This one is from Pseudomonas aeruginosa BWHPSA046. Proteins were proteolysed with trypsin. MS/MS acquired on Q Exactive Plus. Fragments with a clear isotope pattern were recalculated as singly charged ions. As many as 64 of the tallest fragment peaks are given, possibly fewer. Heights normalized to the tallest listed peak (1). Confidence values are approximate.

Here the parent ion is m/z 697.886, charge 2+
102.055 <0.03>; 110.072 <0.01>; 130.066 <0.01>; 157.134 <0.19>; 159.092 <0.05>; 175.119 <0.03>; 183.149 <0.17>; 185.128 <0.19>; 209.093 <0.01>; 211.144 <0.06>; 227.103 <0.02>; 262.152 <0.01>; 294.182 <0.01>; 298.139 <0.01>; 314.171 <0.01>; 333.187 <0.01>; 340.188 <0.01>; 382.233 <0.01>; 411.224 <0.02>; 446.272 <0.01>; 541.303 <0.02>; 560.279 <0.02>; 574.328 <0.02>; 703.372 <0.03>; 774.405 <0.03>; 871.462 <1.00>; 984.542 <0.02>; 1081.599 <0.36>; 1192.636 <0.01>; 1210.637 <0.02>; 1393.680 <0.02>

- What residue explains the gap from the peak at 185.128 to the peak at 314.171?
  Observed 129.043, residue mass 129.043, matched to glutamate (E).

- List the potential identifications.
  ALEPIPAEQLASR
Assignment confidence: 99%
Not ruled out: none close

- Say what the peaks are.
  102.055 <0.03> Imm-E; 110.072 <0.01> unknown; 130.066 <0.01> unknown; 157.134 <0.19> a2; 159.092 <0.05> unknown; 175.119 <0.03> y1; 183.149 <0.17> internal PI-CO; 185.128 <0.19> b2; 209.093 <0.01> internal EP-H2O; 211.144 <0.06> internal PI; 227.103 <0.02> internal EP; 262.152 <0.01> y2; 294.182 <0.01> unknown; 298.139 <0.01> internal PAE; 314.171 <0.01> b3; 333.187 <0.01> y3; 340.188 <0.01> internal LEP; 382.233 <0.01> unknown; 411.224 <0.02> b4; 446.272 <0.01> y4; 541.303 <0.02> y10++; 560.279 <0.02> unknown; 574.328 <0.02> y5; 703.372 <0.03> y6; 774.405 <0.03> y7; 871.462 <1.00> y8; 984.542 <0.02> y9; 1081.599 <0.36> y10; 1192.636 <0.01> y11-H2O; 1210.637 <0.02> y11; 1393.680 <0.02> unknown